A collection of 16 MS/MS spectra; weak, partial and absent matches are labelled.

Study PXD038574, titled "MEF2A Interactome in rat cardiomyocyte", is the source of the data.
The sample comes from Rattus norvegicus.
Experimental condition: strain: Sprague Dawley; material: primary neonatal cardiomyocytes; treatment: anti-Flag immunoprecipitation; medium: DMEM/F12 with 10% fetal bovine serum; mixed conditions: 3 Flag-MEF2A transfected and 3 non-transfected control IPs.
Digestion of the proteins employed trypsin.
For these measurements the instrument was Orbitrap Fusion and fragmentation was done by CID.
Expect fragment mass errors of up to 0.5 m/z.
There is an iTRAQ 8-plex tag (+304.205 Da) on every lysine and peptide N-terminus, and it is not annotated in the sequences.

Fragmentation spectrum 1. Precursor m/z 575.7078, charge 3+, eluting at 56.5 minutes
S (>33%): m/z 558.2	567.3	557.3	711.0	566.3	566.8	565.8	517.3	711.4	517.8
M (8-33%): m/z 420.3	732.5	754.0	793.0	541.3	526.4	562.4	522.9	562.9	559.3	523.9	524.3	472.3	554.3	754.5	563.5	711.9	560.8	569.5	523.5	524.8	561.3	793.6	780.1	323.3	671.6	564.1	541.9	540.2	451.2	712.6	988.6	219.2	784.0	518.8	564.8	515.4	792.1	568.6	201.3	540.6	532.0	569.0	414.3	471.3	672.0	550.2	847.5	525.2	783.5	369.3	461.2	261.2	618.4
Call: none found

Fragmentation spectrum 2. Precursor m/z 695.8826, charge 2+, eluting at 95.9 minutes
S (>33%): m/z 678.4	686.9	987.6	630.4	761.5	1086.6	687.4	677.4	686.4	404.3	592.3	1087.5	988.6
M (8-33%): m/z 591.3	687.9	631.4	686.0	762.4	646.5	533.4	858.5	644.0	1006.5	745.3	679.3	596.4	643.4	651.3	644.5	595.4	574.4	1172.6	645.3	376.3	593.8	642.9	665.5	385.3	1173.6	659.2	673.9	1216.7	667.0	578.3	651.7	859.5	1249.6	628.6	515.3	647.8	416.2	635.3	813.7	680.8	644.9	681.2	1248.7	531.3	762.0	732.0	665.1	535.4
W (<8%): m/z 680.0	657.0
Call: VELDNMPLR, fair
Marked peaks: prec-H2O^2 (686.9); y8 (987.6); y5 (630.4); b4 (761.5); b7-NH3 (1086.6); b1 (404.3); b7-NH3 isotope (1087.5); y8 isotope (988.6); y5 isotope (631.4); b3 (646.5); b2 (533.4); y7 (858.5); b6 (1006.5); y6 (745.3); a1 (376.3); y3 (385.3); b8 (1216.7); y7 isotope (859.5); b2-H2O (515.3)

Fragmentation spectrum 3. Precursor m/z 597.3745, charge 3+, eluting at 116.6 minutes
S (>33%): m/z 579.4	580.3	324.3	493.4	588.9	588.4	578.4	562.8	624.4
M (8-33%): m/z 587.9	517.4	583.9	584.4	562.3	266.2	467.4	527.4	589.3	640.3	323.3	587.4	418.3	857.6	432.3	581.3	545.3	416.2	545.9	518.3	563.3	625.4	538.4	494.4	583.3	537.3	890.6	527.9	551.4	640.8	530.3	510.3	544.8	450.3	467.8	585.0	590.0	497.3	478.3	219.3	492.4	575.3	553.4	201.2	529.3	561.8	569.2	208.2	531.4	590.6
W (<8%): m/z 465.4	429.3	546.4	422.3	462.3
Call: IITGPAPVLPPAALR, fair
Marked peaks: y6 (624.4); b9^2 (583.9); y9^2 (467.4); y5 (527.4); b1 (418.3); b6 (857.6); y6 isotope (625.4); y11^2 (551.4); y5-NH3 (510.3); b6^2 (429.3)

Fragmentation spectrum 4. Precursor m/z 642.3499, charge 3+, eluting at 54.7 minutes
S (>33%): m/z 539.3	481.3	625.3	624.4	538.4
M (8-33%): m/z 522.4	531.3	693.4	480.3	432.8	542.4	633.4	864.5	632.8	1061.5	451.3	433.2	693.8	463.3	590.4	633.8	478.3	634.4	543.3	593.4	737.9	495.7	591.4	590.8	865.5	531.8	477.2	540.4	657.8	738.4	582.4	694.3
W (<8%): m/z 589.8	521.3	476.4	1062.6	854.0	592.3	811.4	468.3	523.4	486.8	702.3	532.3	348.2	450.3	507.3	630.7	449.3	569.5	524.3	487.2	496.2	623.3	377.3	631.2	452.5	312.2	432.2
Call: ETPAASEAPSSAAK, good
Marked peaks: y2 (522.4); b8^2 (531.3); b12-H2O^2 (693.4); y6^2 (432.8); y6 (864.5); b8 (1061.5); y1 (451.3); y3 (593.4); b7^2 (495.7); y6 isotope (865.5); b8 isotope (1062.6); y7^2 (468.3); y2 isotope (523.4); b7-H2O^2 (486.8); b12^2 (702.3); a2 (507.3); b10^2 (623.3); y1 isotope (452.5)

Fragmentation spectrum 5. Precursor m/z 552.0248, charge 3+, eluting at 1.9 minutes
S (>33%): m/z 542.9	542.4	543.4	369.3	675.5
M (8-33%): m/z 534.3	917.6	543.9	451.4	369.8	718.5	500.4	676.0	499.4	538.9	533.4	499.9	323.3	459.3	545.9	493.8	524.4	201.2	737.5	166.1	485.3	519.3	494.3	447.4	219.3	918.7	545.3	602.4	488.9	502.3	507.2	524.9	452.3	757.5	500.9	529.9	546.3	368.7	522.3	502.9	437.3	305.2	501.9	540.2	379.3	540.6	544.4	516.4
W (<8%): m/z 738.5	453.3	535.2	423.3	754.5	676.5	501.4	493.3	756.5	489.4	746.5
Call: KPAAAGVK, tentative
Marked peaks: b1^2 (369.3); y7 (917.6); y1 (451.4); y2-NH3 (533.4); y7^2 (459.3); b5^2 (524.4); b1 (737.5); y7 isotope (918.7); b7^2 (602.4); b4^2 (488.9); y1 isotope (452.3); b1 isotope (738.5)

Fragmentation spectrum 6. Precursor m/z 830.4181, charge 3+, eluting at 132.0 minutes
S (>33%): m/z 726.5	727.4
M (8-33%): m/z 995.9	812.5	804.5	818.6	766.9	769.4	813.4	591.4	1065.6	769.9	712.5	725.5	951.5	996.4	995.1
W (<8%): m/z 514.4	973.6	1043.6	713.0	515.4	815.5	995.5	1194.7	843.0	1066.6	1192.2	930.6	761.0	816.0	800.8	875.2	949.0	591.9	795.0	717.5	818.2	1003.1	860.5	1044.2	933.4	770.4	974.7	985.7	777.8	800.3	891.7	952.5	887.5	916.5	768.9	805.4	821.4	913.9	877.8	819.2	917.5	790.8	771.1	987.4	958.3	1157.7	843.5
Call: unknown

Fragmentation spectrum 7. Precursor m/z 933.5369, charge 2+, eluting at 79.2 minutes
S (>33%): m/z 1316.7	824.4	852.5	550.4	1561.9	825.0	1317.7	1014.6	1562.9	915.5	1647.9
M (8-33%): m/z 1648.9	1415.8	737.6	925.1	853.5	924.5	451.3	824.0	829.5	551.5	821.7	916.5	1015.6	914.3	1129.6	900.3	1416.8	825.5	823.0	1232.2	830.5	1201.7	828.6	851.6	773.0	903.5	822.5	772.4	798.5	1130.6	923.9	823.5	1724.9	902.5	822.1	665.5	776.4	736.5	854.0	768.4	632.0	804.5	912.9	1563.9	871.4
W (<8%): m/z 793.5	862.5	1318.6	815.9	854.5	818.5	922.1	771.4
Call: KDWYDVK, good
Marked peaks: b5 (1316.7); a2 (824.4); b2 (852.5); y2 (550.4); b5 isotope (1317.7); y5 (1014.6); b6 (1415.8); b1 (737.6); b2 isotope (853.5); prec-H2O^2 (924.5); y1 (451.3); y2 isotope (551.5); y5 isotope (1015.6); y6 (1129.6); b6 isotope (1416.8); b4 (1201.7); y4 (828.6); y6 isotope (1130.6); y3 (665.5)

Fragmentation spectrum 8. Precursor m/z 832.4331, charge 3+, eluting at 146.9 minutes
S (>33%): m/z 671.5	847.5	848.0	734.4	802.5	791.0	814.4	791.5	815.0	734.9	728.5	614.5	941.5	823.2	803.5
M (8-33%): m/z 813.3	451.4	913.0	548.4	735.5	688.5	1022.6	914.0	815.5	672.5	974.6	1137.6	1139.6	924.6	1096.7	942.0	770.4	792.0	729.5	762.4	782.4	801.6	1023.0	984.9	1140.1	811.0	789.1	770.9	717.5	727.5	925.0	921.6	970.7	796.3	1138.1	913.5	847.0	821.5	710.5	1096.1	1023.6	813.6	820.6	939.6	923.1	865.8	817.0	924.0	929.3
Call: QQLNNMSFAEIIMGYK, good
Marked peaks: y3 (671.5); b12^2 (847.5); b10^2 (734.4); y4 (802.5); b11^2 (791.0); y2 (614.5); b14^2 (941.5); y4 isotope (803.5); y1 (451.4); b13^2 (913.0); y9^2 (688.5); y3 isotope (672.5); b15^2 or y15-H2O^2 (1023.0)

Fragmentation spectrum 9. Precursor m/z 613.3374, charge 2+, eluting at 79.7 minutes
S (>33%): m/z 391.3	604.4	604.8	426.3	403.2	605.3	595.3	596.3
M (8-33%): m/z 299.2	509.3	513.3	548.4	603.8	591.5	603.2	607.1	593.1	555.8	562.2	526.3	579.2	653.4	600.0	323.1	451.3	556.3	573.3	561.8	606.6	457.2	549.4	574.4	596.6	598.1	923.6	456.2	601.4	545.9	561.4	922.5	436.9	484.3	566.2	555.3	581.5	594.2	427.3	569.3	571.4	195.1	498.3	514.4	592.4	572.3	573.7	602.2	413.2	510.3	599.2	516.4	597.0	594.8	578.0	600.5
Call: no peptide assigned

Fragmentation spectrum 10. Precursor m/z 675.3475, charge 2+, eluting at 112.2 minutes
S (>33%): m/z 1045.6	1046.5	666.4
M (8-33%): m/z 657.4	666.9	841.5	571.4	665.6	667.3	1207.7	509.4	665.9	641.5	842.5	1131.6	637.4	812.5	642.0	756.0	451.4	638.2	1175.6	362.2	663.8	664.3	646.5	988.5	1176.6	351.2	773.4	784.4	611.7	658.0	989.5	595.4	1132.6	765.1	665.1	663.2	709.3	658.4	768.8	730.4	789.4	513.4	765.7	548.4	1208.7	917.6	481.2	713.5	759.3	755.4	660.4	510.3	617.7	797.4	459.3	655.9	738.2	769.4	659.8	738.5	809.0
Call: GFGFVSFER, good
Marked peaks: prec-H2O^2 (666.4); y7 (841.5); b2 (509.4); y5 (637.4); b5 (812.5); y3 (451.4); b8 (1175.6); b1 (362.2); y8 (988.5); b8 isotope (1176.6); y6 (784.4); b3-H2O (548.4); b4 (713.5)

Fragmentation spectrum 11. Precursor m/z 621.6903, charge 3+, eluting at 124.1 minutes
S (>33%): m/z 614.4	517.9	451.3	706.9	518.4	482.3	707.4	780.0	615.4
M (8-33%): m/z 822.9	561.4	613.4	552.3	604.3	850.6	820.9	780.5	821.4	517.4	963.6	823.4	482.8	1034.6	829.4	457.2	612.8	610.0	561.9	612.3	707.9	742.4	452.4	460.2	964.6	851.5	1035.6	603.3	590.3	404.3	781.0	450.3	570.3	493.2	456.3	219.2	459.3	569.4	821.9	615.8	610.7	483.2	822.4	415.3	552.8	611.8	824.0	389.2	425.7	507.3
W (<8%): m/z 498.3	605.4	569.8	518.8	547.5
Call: VADIFLASQYK, firm
Marked peaks: y2 (614.4); b7^2 (517.9); y1 (451.3); b10^2 (706.9); b6^2 (482.3); y2 isotope (615.4); b8^2 (561.4); b8-H2O^2 (552.3); b5 (850.6); b6 (963.6); b7 (1034.6); y4 (829.4); y3 (742.4); y1 isotope (452.4); b6 isotope (964.6); b5 isotope (851.5); b7 isotope (1035.6); b3 (590.3); b1 (404.3); prec-H2O^3 (615.8); y4^2 (415.3); b5^2 (425.7); y6^2 (507.3); y6-H2O^2 (498.3)

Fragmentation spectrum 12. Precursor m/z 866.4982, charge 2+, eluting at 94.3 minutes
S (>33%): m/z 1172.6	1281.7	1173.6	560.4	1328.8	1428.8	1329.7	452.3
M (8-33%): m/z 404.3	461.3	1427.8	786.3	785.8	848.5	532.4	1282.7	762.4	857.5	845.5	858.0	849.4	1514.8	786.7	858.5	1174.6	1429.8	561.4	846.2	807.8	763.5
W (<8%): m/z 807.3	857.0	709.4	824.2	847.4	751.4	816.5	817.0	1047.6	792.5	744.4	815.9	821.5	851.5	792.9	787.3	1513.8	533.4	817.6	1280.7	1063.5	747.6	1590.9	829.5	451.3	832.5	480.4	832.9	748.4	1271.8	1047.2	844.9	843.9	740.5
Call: VGVPTETGALTLNR, tentative
Marked peaks: y11 (1172.6); y11 isotope (1173.6); b3 (560.4); y13 (1328.8); y13 isotope (1329.7); b1 (404.3); b2 (461.3); a3 (532.4); prec-H2O^2 (857.5); y8 (845.5); b3 isotope (561.4); y7 (744.4); y12 (1271.8); b5-H2O (740.5)

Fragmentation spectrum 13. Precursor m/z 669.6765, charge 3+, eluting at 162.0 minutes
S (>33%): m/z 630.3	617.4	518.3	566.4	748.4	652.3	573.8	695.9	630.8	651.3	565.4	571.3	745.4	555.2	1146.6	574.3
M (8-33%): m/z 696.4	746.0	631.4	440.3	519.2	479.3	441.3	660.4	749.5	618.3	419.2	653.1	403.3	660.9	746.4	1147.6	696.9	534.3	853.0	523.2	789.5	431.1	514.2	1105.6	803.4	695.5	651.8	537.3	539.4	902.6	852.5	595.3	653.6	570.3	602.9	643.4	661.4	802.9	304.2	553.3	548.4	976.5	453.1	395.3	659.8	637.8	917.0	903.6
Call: LQNEIEDLMVDVER, firm
Marked peaks: b8^2 (630.3); y5 (617.4); y4 (518.3); y6 (748.4); b7^2 (573.8); b9^2 (695.9); b10^2 (745.4); b7 (1146.6); y4 isotope (519.2); b3 (660.4); y6 isotope (749.5); y5 isotope (618.3); y3 (403.3); b7 isotope (1147.6); b4 (789.5); y9 (1105.6); b5 (902.6); b12^2 (852.5); b3-NH3 (643.4); b11^2 (802.9); y2 (304.2); y9^2 (553.3); y8 (976.5); b13^2 (917.0)

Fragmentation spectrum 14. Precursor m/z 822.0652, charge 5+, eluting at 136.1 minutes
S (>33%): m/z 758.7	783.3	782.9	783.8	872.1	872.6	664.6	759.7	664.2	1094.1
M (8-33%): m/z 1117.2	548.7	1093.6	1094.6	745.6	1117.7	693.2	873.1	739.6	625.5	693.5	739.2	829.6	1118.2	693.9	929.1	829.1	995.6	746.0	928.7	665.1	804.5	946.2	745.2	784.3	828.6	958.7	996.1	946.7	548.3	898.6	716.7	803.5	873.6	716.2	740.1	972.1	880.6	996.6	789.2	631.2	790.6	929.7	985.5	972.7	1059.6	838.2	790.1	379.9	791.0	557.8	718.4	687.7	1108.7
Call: KYTLPPGVDPTLVSSSLSPEGTLTVEAPLPK, good
Marked peaks: y4 (758.7); y14^2 (872.1); a2 (872.6); y4 isotope (759.7); y2 (548.7); y5 (829.6); y15^2 (928.7); y6 (958.7); y16^2 (972.1); b9^2 (790.6); y19^2 (1108.7)

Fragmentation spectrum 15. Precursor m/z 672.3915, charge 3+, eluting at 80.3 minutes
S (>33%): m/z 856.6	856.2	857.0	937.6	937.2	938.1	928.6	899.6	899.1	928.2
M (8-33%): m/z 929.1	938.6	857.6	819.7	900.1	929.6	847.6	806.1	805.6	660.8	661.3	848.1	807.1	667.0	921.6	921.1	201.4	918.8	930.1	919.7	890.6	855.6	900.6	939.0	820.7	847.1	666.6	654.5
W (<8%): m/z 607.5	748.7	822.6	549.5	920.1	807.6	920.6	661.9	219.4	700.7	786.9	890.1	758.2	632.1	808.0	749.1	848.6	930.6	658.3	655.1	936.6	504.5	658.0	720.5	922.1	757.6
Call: TNSTFNQVVLKR, good
Marked peaks: y4 (819.7); y11^2 (805.6); b11^2 (921.1); y5 (918.8); b5 (855.6); y4 isotope (820.7); prec-H2O^3 (666.6); y8^2 (654.5); y10^2 (748.7); b7^2 (549.5); y3 (720.5)

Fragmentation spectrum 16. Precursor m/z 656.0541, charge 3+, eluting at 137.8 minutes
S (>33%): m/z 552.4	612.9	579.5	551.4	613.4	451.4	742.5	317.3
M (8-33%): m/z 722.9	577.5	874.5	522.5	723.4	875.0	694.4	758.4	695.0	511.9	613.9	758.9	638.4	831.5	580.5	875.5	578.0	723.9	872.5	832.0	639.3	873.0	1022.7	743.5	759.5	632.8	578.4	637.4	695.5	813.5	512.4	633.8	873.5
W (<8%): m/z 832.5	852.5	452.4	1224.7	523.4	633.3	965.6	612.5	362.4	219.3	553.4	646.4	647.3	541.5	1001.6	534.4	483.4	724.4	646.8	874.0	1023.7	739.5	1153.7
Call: YSALILGMAYGAK, firm
Marked peaks: b9^2 (612.9); y3 (579.5); y1 (451.4); y4 (742.5); b11^2 (722.9); b8^2 (577.5); y2 (522.5); b10^2 (694.4); b12^2 (758.4); b7^2 (511.9); y3 isotope (580.5); b7 (1022.7); y4 isotope (743.5); y5 (813.5); b5 (852.5); y1 isotope (452.4); b9 (1224.7); y2 isotope (523.4); b6 (965.6); y7 (1001.6); b6^2 (483.4); b7 isotope (1023.7); b4 (739.5); b8 (1153.7)